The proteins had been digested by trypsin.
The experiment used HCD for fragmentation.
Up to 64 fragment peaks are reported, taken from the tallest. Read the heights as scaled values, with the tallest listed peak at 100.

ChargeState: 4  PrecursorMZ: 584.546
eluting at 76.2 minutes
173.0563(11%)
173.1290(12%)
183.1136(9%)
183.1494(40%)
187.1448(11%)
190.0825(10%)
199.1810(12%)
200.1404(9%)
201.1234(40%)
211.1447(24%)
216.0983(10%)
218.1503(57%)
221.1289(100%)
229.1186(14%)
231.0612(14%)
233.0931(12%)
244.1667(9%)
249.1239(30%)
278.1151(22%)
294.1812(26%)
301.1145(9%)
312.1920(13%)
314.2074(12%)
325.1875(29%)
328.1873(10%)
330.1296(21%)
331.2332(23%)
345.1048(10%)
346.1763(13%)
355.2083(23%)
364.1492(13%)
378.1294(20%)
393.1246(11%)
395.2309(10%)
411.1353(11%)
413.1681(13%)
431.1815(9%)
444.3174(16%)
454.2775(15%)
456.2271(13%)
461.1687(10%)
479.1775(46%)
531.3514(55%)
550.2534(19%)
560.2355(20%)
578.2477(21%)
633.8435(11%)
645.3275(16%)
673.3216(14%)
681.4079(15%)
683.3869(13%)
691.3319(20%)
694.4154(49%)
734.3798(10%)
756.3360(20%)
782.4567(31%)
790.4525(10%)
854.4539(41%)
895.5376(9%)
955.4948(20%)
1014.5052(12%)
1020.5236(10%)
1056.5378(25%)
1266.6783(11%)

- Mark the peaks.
  m/z 218.1503: y2 +AK
m/z 331.2332: y3 +I
m/z 444.3174: y4 +L
m/z 531.3514: y5 +S
m/z 694.4154: y6 +Y
m/z 854.4539: y7 +C[Carbamidomethyl]
m/z 955.4948: y8 +T
m/z 1056.5378: y9 +T
m/z 1266.6783: y11 +PL
m/z 633.8435: y11(2+)
m/z 249.1239: b2 +TF
m/z 364.1492: b3 +D
m/z 479.1775: b4 +D
m/z 578.2477: b5 +V
m/z 691.3319: b6 +L
m/z 200.1404: y2-H2O
m/z 201.1234: y2-NH3
m/z 314.2074: y3-NH3
m/z 461.1687: b4-H2O
m/z 560.2355: b5-H2O
m/z 673.3216: b6-H2O
m/z 221.1289: a2
m/z 550.2534: a5
m/z 183.1494: int PL-CO
m/z 211.1447: int PL
m/z 216.0983: int NT
m/z 231.0612: int DD
m/z 278.1151: int YN
m/z 294.1812: int TPL-H2O
m/z 312.1920: int TPL
m/z 328.1873: int DVL
m/z 330.1296: int DDV
m/z 378.1294: int FDD
m/z 393.1246: int C[Carbamidomethyl]YS-H2O
m/z 411.1353: int C[Carbamidomethyl]YS

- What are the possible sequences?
  TFDDVLYNTPLTTC[Carbamidomethyl]YSLIAK (confident)
Looks chimeric with: DGQPLNMILDDGGDLTNLVHAK/4 at m/z 584.80, with b2 173.0563, b3 301.1145, y3 355.2083, y4 454.2775, y6 681.4079, b7 756.3360, y7 782.4567, y8 895.5376